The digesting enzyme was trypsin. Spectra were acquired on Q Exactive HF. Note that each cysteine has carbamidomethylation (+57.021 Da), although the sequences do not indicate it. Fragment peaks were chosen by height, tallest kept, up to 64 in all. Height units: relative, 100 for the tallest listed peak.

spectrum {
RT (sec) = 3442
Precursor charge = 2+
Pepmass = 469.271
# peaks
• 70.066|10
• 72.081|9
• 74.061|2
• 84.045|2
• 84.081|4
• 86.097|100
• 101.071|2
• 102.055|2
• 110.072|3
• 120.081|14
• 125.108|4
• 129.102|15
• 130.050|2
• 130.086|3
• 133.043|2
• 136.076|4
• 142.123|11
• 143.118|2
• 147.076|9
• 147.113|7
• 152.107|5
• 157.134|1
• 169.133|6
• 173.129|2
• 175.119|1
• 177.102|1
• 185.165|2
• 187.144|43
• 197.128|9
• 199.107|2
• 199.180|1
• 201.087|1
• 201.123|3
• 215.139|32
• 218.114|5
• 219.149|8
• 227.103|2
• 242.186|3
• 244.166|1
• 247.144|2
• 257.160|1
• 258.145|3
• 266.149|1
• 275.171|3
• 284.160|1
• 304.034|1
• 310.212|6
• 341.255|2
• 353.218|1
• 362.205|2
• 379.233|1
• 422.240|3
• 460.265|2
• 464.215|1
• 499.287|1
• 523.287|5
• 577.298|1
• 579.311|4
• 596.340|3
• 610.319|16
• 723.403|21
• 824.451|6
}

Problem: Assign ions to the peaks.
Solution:
immonium T	74.061
immonium Q-NH3	84.045
immonium K-NH3	84.081
immonium L/I	86.097
immonium Q	101.071
immonium F	120.081
y1-H2O	129.102
y1-NH3	130.086
y1	147.113
internal-LS-CO	173.129
a2	187.144
b2-H2O	197.128
internal-LS	201.123
b2	215.139
y2-H2O	257.160
y2-NH3	258.145
y2	275.171
b3-H2O	310.212
y6 2+	362.205
y3	422.240
precursor-H2O 2+	460.265
internal-STFQ	464.215
y4	523.287
y5	610.319
y6	723.403
y7	824.451

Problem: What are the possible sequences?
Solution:
  LTLSTFQK - 0.99

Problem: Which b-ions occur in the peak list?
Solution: b2.

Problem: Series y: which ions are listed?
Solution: y1, y2, y3, y4, y5, y6 and y7.

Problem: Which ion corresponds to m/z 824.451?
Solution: Peak m/z 824.451 -> y7: the last 7 residues (TLSTFQK), charge 1+.

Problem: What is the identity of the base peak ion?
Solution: m/z 86.097 is labelled immonium L/I, which refers to the immonium ion of leucine or isoleucine.